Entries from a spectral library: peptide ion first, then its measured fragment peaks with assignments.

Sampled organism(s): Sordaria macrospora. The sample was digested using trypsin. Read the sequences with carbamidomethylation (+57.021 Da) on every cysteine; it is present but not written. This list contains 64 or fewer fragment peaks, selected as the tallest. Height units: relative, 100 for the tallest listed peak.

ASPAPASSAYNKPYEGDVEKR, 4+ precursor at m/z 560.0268
159.076 14 b2
169.097 53 internal PA
175.119 10 y1
185.092 3 internal SP
209.092 2
226.119 12
228.098 3 internal ASS-H2O
233.129 6 internal PY-CO
238.118 9 b3-H2O
240.134 3 internal APA
243.144 5 internal NK
246.109 2 internal ASS
256.129 15 b3
261.124 4 internal PY
278.113 3 internal YN
299.171 2 a4
303.213 18 y2
309.156 3 b4-H2O
327.167 4 b4
337.186 2 internal PAPA
389.181 5
390.169 2
396.188 4
406.209 4 b5-H2O
414.198 4 internal PASSA
424.217 1 b5
432.257 7 y3
493.239 2
531.325 12 y4
547.271 2
562.215 2 internal PYEGD
564.277 2 b7-H2O
577.260 5 internal PASSAY
582.285 2 b7
611.317 2
646.354 1 y5
691.301 4
703.374 18 y6
749.868 3
801.388 1
819.391 6 y14-H2O++
828.902 1
832.412 16 y7
863.400 2 y15-NH3++
872.417 5
907.942 4
908.432 3
918.413 1
955.967 6 y17++
995.478 11 y8
1092.535 100 y9
1094.529 6
1220.605 2 y10
1221.637 1
1334.661 2 y11
1497.712 8 y12
1568.750 9 y13
1655.794 8 y14
1742.823 29 y15
1796.819 3 y16-NH3
1813.873 19 y16
1910.935 16 y17
1954.709 1
2066.443 1
Est. probability: 99%

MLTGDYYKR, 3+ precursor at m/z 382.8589
79.414 1
79.428 1
79.443 1
83.044 1
83.204 2
83.308 1
84.081 3 imm. K-NH3
86.097 54 imm. L/I
86.993 1
87.055 3
87.182 1
87.188 1
91.342 1
104.053 75 imm. M
110.071 2
113.071 2
124.113 1
126.426 1
126.456 2
127.050 1
129.102 11
131.081 10 internal TG-CO
136.076 26 imm. Y
142.123 8
152.106 4
159.076 14 internal TG
167.082 4
169.133 6
172.116 36
175.119 32 y1
187.144 18 internal LT-CO
196.539 4
197.128 1 internal LT-H2O
215.139 8 internal LT
217.137 70 a2
235.145 2
245.131 7 b2
251.103 3
254.150 1
256.093 2 internal TGD-H2O
274.103 17 internal TGD
292.166 2 internal YK
299.140 2
301.792 4
303.214 15 y2
315.175 12 y4++
336.117 3 internal GDY
372.686 10 y5++
434.707 2
442.718 5 y7-H2O++
449.253 2 y3-NH3
451.722 38 y7++
456.712 8
466.278 33 y3
508.261 6 y8++
513.251 3
629.340 55 y4
687.356 4
727.326 2
744.365 30 y5
783.371 3 y6-H2O
801.390 100 y6
902.434 21 y7
912.418 12
Est. probability: 99%

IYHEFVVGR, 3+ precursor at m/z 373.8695
84.081 3
86.097 100 imm. L/I
91.058 3
102.055 4 imm. E
110.071 28 imm. H
112.087 2 imm. R-NH3
115.087 1
116.071 1
120.081 18 imm. F
129.102 3
136.076 10 imm. Y
138.066 2
147.113 2
159.113 4
166.061 8
166.108 3 y3++
171.150 2
172.108 3
175.119 22 y1
215.115 12 y2-NH3
219.148 2
228.114 3
232.140 36 y2
239.114 4 internal HE-CO
249.098 4 internal HE-H2O
249.159 3 a2
267.108 12 internal HE
273.134 10 internal YH-CO
284.103 12
288.007 4
301.129 45 internal YH
301.813 11
314.180 7 y3-NH3
315.177 11
331.207 79 y3
331.667 14
356.068 2
358.068 14
381.204 4
396.166 5
404.216 2
414.216 13 b3
416.261 2
422.226 20 y7++
430.174 15 internal YHE
430.277 22 y4
458.168 4
486.243 3
503.757 5 y8++
515.263 2 a4
543.256 16 b4
549.245 5
577.242 8 internal YHEF
577.344 29 y5
597.302 2
605.233 2
634.303 4
648.317 2
662.331 7 a5
676.313 1
688.373 6 y6-H2O
690.322 14 b5
706.388 67 y6
789.379 2
Est. probability: 99%

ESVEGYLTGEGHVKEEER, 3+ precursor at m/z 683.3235
159.111 3
171.076 4
175.119 12 y1
181.060 6
187.070 2 internal EG
189.086 6 a2
193.097 4 internal GY-CO
197.046 7
199.071 20 b2-H2O
201.123 2 internal VE-CO
215.139 3 internal LT
217.081 10 b2
221.091 6 internal GY
229.117 9 internal VE
252.134 12
270.144 8
280.129 13
286.139 9 internal VEG
298.139 24 b3-H2O
304.127 2
304.160 16 y2
316.150 4 b3
334.172 2 internal GYL
350.131 3 internal EGY
403.636 2
427.180 4 b4-H2O
433.204 4 y3
463.741 2 y7++
484.200 9 b5-H2O
546.263 3
557.265 2
562.243 13 y4
581.259 3
585.784 3
619.265 2
636.305 14
647.247 2
690.340 33 y5
692.847 22
774.378 6
789.412 15 y6
793.880 4 y14-NH3++
802.391 25 y14++
802.891 72
803.382 8
857.893 8 y15-H2O++
858.408 26 y15-NH3++
867.414 31
916.437 3 y16++
916.930 11
926.453 9 y7
960.455 3
983.485 37 y8
1112.509 3
1113.522 3
1169.547 64 y10
1252.609 6
1270.601 100 y11
1271.620 20
1300.614 4
1383.683 59 y12
1546.745 25 y13
1715.143 2
1732.817 49 y15
Est. probability: 99%

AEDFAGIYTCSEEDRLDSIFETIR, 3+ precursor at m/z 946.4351
201.087 9 b2
219.113 1 internal FA
235.107 5 internal DF-CO
245.076 3 internal ED
263.104 4 internal DF
276.134 2 internal FAG
298.103 1 b3-H2O
316.113 22 b3
334.140 4 internal DFA
342.132 1
361.224 2
374.133 2
387.153 1
389.254 2 y3
391.160 3 internal DFAG
405.174 2
417.179 1
418.165 1
435.186 7 a4
445.172 2 b4-H2O
463.183 3 b4
489.198 2
502.196 1
504.250 1
506.223 2 a5
531.246 1
534.217 3 b5
546.225 1
591.239 4 b6
602.285 1
659.310 1
676.328 2 a7
686.314 1 b7-H2O
704.323 2 b7
865.479 16 y7
980.506 2 y8
986.948 2
1093.578 2 y9
1124.048 3 y18++
1124.530 9
1125.018 4
1152.571 15
1153.043 53
1153.520 15
1179.563 2 y20-NH3++
1188.086 8
1188.562 28
1189.044 8
1219.605 2
1249.683 9 y10
1261.583 3 y21++
1262.099 7
1269.498 4
1364.720 3 y11
1439.606 5
1493.756 2 y12
1510.645 2
1709.832 3 y14
1869.861 10 y15
1970.907 25 y16
2115.954 6 y17-H2O
2133.973 100 y17
2286.060 7 y19-H2O
2637.206 24 y22
Est. probability: 99%